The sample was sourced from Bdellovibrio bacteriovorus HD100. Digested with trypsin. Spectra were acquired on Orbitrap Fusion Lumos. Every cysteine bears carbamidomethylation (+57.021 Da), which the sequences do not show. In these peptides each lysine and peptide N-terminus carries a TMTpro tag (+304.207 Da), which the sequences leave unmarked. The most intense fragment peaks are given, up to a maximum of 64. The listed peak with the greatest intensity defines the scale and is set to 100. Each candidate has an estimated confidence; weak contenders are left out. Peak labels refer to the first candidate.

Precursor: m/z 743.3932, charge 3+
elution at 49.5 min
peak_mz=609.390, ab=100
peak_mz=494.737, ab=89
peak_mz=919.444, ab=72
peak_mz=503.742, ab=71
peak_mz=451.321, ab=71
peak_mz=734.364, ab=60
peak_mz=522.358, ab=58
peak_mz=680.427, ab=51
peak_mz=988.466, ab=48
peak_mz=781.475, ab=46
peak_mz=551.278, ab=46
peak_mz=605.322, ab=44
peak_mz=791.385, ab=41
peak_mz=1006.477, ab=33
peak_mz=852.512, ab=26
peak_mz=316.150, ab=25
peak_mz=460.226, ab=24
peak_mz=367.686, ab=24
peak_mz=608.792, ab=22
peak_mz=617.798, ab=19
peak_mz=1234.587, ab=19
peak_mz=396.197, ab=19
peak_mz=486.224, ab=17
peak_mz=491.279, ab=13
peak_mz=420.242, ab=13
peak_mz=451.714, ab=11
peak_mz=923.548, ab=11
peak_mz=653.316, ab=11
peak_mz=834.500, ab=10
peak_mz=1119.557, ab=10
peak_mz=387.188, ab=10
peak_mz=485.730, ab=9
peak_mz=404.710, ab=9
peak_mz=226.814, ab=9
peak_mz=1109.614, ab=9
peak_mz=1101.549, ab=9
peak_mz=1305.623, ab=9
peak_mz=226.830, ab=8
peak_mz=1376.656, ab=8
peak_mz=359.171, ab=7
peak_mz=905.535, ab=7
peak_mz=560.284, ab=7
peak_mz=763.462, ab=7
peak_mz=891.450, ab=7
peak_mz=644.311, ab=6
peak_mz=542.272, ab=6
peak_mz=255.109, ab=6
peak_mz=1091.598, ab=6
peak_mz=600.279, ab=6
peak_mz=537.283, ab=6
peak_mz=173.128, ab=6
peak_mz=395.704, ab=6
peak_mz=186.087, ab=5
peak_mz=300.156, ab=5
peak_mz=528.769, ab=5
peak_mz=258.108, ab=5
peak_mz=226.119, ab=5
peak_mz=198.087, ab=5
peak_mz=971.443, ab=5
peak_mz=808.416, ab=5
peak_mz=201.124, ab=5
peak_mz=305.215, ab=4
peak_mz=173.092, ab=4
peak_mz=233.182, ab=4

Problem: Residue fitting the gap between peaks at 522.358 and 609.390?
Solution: They sit 87.032 apart, and that matches serine (S) (residue mass 87.032).

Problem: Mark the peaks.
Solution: 451.321 [y1] | 522.358 [y2] | 609.390 [y3] | 680.427 [y4] | 781.475 [y5] | 852.512 [y6] | 923.548 [y7] | 1109.614 [y9] | 420.242 [b1] | 491.279 [b2] | 605.322 [b3] | 734.364 [b4] | 791.385 [b5] | 919.444 [b6] | 1006.477 [b7] | 1119.557 [b8] | 1234.587 [b9] | 1305.623 [b10] | 1376.656 [b11] | 763.462 [y5-H2O] | 834.500 [y6-H2O] | 905.535 [y7-H2O] | 1091.598 [y9-H2O] | 988.466 [b7-H2O] | 1101.549 [b8-H2O] | 891.450 [a6] | 173.092 [int AT] | 173.128 [int SI-CO] | 186.087 [int AN] | 201.124 [int SI] | 258.108 [int DAA] | 300.156 [int IDA] | 316.150 [int SID] | 387.188 [int SIDA] | 305.215 [intact tag]

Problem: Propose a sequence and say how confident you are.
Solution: DANEGQSIDAAATASAK - very high

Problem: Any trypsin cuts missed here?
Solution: None present.